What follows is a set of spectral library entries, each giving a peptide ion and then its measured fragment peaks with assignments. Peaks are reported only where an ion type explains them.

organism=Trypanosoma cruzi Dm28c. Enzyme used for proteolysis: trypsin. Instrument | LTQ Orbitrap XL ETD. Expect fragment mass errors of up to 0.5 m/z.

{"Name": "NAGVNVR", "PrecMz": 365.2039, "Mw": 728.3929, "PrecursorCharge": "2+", "masses": [169.07,175.17,186.10,243.25,308.23,388.27,487.35,544.38,545.42], "heights": [6,6,26,19,14,43,19,100,11], "annotation": ["b2-NH3","y1","b2","b3","y6++","y3","y4","y5","y5 isotope"]}
Certainty: 98%